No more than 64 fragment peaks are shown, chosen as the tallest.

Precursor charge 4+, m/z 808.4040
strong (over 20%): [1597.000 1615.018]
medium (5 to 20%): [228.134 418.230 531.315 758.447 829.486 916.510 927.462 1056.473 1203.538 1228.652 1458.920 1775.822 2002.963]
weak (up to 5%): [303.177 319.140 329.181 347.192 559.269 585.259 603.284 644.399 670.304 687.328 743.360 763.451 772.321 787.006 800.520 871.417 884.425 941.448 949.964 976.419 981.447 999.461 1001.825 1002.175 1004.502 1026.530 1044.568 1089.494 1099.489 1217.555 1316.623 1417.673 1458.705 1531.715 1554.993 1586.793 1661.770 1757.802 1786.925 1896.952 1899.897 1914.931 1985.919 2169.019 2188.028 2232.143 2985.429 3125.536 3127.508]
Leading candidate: EMKETGVINLEGESKVALVFGQMNEPPGAR
Reliability: tentative
Measured neutral mass: 3229.587 Da
Ion assignments: 303.177 -> y3 | 871.417 -> y8 | 981.447 -> y9-H2O | 999.461 -> y9 | 1056.473 -> y10 | 1203.538 -> y11 | 1228.652 -> y23 2+ | 2232.143 -> b21 | 2985.429 -> b28

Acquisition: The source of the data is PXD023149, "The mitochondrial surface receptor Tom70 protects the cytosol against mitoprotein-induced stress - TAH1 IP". The analysed material came from Saccharomyces cerevisiae. Sample details: material: cell lysate; extract: GFP-Trap immunoprecipitate. The proteins had been digested by trypsin. Acquired on Q Exactive HF. Fragment peaks have been charge-reduced to 1+ wherever their charge could be determined.